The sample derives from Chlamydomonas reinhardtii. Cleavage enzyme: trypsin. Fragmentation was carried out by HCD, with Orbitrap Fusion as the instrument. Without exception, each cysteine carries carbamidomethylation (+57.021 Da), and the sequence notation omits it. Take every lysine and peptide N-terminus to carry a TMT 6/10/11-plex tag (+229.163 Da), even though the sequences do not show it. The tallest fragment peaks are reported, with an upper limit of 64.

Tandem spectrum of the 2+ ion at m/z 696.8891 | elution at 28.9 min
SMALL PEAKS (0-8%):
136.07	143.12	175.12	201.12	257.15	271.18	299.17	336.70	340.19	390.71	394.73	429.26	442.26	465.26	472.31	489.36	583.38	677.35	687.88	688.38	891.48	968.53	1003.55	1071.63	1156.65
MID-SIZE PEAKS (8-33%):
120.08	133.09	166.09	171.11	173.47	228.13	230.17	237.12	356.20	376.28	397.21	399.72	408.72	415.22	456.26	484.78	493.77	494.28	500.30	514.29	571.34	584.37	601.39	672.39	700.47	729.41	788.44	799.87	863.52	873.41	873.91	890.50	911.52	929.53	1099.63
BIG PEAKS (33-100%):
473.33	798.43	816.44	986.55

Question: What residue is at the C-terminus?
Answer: Phenylalanine, i.e. F.

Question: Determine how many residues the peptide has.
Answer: Number of residues: 13.

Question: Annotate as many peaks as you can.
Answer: 986.55 (b9+), 816.44 (b7+), 798.43 (b7-H2O+), 571.34 (b4+), 166.09 (y1+), 729.41 (b6+), 929.53 (b8+), 672.39 (b5+), 230.17 (whole tag), 500.30 (b3+), 1099.63 (b10+), 911.52 (b8-H2O+), 120.08 (Imm-F), 228.13 (int(GLG)), 237.12 (y2+), 171.11 (int(LG)), 1156.65 (b11+), 688.38 (precursor-NH3++), 429.26 (b2+), 143.12 (int(LG-CO)), 968.53 (b9-H2O+), 201.12 (int(SL)), 687.88 (precursor-H2O++), 1071.63 (a10+), 299.17 (int(GLGA)), 472.31 (a3+)

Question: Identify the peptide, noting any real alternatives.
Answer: {"AQAATGSLGLGAF": "99%"}